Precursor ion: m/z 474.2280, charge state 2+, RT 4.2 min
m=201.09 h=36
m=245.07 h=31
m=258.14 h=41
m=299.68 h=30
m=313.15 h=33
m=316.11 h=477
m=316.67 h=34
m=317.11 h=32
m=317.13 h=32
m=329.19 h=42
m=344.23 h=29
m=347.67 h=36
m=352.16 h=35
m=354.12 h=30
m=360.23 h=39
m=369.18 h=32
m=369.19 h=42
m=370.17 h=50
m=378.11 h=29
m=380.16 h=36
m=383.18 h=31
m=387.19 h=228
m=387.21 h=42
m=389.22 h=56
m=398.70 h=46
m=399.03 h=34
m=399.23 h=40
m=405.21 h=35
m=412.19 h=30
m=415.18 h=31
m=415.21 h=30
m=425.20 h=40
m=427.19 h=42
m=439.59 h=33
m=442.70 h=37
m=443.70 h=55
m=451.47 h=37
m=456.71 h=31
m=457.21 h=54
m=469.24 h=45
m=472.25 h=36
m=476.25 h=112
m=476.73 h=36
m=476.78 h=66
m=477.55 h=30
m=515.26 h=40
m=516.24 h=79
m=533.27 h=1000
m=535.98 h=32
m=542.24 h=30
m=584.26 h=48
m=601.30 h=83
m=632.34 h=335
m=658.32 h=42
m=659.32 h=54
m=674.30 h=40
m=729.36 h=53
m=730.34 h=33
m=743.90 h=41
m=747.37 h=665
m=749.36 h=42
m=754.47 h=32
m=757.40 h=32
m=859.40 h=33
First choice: AEDVGSNKGA (secure, 99%)
Precursor error: +6.2 ppm | Intensity explained: 61% | Cleavages seen: 5 of 9 | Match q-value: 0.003 | From protein: Amyloid-beta precursor protein (App, P12023) | Organism: Mus musculus
Peak labels:
m=201.09 h=36 unassigned
m=245.07 h=31 unassigned
m=258.14 h=41 y3-17
m=299.68 h=30 unassigned
m=313.15 h=33 unassigned
m=316.11 h=477 b3
m=316.67 h=34 y7(2+)
m=317.11 h=32 unassigned
m=317.13 h=32 unassigned
m=329.19 h=42 unassigned
m=344.23 h=29 unassigned
m=347.67 h=36 unassigned
m=352.16 h=35 unassigned
m=354.12 h=30 unassigned
m=360.23 h=39 unassigned
m=369.18 h=32 unassigned
m=369.19 h=42 unassigned
m=370.17 h=50 unassigned
m=378.11 h=29 unassigned
m=380.16 h=36 unassigned
m=383.18 h=31 unassigned
m=387.19 h=228 a4
m=387.21 h=42 unassigned
m=389.22 h=56 y4
m=398.70 h=46 unassigned
m=399.03 h=34 unassigned
m=399.23 h=40 unassigned
m=405.21 h=35 unassigned
m=412.19 h=30 unassigned
m=415.18 h=31 b4
m=415.21 h=30 unassigned
m=425.20 h=40 unassigned
m=427.19 h=42 unassigned
m=439.59 h=33 unassigned
m=442.70 h=37 unassigned
m=443.70 h=55 unassigned
m=451.47 h=37 unassigned
m=456.71 h=31 unassigned
m=457.21 h=54 unassigned
m=469.24 h=45 unassigned
m=472.25 h=36 unassigned
m=476.25 h=112 y5
m=476.73 h=36 unassigned
m=476.78 h=66 unassigned
m=477.55 h=30 unassigned
m=515.26 h=40 y6-18
m=516.24 h=79 y6-17
m=533.27 h=1000 y6
m=535.98 h=32 unassigned
m=542.24 h=30 unassigned
m=584.26 h=48 unassigned
m=601.30 h=83 unassigned
m=632.34 h=335 y7
m=658.32 h=42 unassigned
m=659.32 h=54 unassigned
m=674.30 h=40 unassigned
m=729.36 h=53 unassigned
m=730.34 h=33 y8-17
m=743.90 h=41 unassigned
m=747.37 h=665 y8
m=749.36 h=42 unassigned
m=754.47 h=32 unassigned
m=757.40 h=32 unassigned
m=859.40 h=33 unassigned

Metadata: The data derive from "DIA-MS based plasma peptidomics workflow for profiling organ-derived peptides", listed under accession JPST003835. Sampled organism(s): Mus musculus. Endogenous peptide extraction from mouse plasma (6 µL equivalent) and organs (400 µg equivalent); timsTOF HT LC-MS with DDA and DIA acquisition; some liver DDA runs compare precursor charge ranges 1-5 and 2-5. Protease: none. Acquisition instrument: timsTOF HT.